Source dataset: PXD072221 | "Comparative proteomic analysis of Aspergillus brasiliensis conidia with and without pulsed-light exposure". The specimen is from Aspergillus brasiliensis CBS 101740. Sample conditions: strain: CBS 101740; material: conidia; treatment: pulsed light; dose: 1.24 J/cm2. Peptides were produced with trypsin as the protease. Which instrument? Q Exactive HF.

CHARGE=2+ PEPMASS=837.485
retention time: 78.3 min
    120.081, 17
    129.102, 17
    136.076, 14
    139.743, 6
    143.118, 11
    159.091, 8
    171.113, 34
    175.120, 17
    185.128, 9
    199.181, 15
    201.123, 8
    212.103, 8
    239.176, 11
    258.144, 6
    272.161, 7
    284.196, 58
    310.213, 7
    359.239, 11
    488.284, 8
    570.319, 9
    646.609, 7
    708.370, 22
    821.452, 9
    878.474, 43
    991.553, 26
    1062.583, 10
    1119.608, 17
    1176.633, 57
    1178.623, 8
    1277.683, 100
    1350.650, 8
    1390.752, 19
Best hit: VALITGGALGIGYEIAR
Certainty: 99%
Mods: none | Theoretical neutral mass: 1672.9512 Da | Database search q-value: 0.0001 | Residues whose order the peaks leave open: V1-A2, G12-Y13, I15-A16
Fragment assignments: 1277.683 y13 | 284.196 b3 | 1176.633 y12 | 878.474 y8 | 171.113 b2 | 991.553 y9 | 708.370 y6 | 1390.752 y14 | 1119.608 y11 | 175.120 y1 | 136.076 immonium Y | 143.118 a2 | 359.239 y3 | 1062.583 y10 | 185.128 int. AL | 821.452 y7 | 488.284 y4 | 272.161 int. ITG